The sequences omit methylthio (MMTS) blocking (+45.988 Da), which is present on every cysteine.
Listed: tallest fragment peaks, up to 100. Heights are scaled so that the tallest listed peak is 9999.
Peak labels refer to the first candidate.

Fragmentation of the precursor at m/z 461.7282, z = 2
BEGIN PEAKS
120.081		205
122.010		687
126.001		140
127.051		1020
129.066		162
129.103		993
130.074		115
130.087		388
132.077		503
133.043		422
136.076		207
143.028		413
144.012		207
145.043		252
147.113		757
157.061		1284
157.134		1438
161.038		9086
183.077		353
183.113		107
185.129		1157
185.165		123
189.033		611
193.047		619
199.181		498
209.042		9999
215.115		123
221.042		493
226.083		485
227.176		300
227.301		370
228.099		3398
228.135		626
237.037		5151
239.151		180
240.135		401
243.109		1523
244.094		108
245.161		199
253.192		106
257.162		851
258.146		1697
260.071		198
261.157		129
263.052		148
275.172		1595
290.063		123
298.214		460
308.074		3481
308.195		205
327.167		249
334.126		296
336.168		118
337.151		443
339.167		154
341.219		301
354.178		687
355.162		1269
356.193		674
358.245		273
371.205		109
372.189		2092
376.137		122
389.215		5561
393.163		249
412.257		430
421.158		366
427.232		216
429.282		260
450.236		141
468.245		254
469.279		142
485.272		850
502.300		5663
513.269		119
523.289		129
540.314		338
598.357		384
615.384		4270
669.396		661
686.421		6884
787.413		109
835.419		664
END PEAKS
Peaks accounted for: 147.113 [y1 +K]; 275.172 [y2 +Q]; 389.215 [y3 +N]; 502.300 [y4 +I]; 615.384 [y5 +L]; 308.195 [y5²⁺]; 686.421 [y6 +A]; 835.419 [y7 +C]; 237.037 [b2 +SC]; 308.074 [b3 +A]; 421.158 [b4 +L]; 129.103 [y1-H2O]; 130.087 [y1-NH3]; 257.162 [y2-H2O]; 258.146 [y2-NH3]; 371.205 [y3-H2O]; 372.189 [y3-NH3]; 485.272 [y4-NH3]; 598.357 [y5-NH3]; 669.396 [y6-NH3]; 290.063 [b3-H2O]; 209.042 [a2]; 393.163 [a4]; 157.134 [internal AL-CO]; 185.129 [internal AL]; 193.047 [internal CA-CO]; 199.181 [internal LI-CO]; 215.115 [internal NQ-CO]; 221.042 [internal CA]; 227.176 [internal LI]; 228.135 [internal IN]; 243.109 [internal NQ]; 298.214 [internal ALI]; 334.126 [internal CAL]; 341.219 [internal LIN]; 356.193 [internal INQ]; 412.257 [internal ALIN]; 469.279 [internal LINQ]
Leading candidate: SCALINQK (confidence 0.99)
Share of listed intensity explained: 70%
Backbone bonds with an ion: 7 of 7
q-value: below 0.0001
Observed mass: 921.442 Da
Residues whose order the peaks leave open: none

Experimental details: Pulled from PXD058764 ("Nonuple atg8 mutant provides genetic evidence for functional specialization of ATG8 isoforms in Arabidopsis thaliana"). organism=Arabidopsis thaliana. Seedlings in ½ MS or nitrogen-free ½ MS overnight, 50 µM biotin 1 h; streptavidin pull-down, on-bead trypsin digestion; nanoLC C18 120 min gradient, Orbitrap Exploris 480 DDA with FAIMS (CV −45/−60/−75 V). Conditions of this sample: strain: Col-0; material: seedlings, 7-day-old; extract: streptavidin pull-down of biotinylated proteins, on-bead trypsin digest. The protease used was trypsin. Mass spectrometer: Orbitrap Exploris 480. Fragmentation method: HCD.